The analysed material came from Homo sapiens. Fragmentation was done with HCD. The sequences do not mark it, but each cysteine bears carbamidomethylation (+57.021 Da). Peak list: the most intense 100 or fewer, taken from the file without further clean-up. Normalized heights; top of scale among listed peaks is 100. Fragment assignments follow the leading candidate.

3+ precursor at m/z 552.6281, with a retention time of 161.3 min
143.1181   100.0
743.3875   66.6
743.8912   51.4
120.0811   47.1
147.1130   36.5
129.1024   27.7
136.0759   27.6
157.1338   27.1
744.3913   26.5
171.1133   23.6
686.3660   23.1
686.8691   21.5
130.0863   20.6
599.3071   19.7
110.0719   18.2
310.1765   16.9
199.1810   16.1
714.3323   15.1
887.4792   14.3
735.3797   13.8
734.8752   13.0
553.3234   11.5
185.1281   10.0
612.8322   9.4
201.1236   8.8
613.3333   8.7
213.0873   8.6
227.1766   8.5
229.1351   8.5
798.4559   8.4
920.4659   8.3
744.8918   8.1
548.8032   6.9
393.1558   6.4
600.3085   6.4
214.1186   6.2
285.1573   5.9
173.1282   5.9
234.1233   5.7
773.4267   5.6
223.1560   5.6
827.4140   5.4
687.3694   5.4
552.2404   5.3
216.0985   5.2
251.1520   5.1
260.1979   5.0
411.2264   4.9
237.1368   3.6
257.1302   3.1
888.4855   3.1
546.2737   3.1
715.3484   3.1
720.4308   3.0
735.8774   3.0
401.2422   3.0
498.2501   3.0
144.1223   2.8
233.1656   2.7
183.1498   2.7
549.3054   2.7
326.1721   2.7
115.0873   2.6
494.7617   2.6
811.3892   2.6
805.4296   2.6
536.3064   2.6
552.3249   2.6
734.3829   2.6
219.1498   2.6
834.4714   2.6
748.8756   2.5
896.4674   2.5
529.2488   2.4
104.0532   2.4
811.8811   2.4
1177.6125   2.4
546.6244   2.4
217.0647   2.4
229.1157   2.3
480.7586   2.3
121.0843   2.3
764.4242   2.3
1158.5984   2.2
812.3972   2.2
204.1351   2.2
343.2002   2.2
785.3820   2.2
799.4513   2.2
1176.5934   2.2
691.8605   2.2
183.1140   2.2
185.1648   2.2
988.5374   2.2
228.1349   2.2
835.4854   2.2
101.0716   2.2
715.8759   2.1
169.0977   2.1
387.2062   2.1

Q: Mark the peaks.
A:
m/z 147.1130: y1 +K
m/z 310.1765: y2 +Y
m/z 411.2264: y3 +T
m/z 498.2501: y4 +S
m/z 599.3071: y5 +T
m/z 714.3323: y6 +D
m/z 827.4140: y7 +L
m/z 548.8032: y9^2 +RL
m/z 612.8322: y10^2 +Q
m/z 686.3660: y11^2 +F
m/z 743.3875: y12^2 +N
m/z 171.1133: b2 +GL
m/z 285.1573: b3 +N
m/z 129.1024: y1-18
m/z 130.0863: y1-17
m/z 734.3829: y12-18^2
m/z 734.8752: y12-17^2
m/z 143.1181: a2
m/z 546.6244: p-18^3
m/z 199.1810: internal LL-28
m/z 227.1766: internal LL
m/z 228.1349: internal LN
m/z 101.0716: imm(Q)
m/z 120.0811: imm(F)
m/z 136.0759: imm(Y)
m/z 121.0843: imm(F)+i
m/z 144.1223: a2+i
m/z 549.3054: y9^2+i
m/z 600.3085: y5+i
m/z 613.3333: y10^2+i
m/z 686.8691: y11^2+i
m/z 687.3694: y11^2+2i
m/z 735.3797: y12-17^2+i
m/z 735.8774: y12-17^2+2i
m/z 743.8912: y12^2+i
m/z 744.3913: y12^2+2i
m/z 744.8918: y12^2+3i

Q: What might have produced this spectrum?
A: GLNFQRLLDTSTYK (confidence 0.99)

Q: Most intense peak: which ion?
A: Ion a2 is the peak at m/z 143.1181: the first 2 residues (GL), charge 1+, minus CO.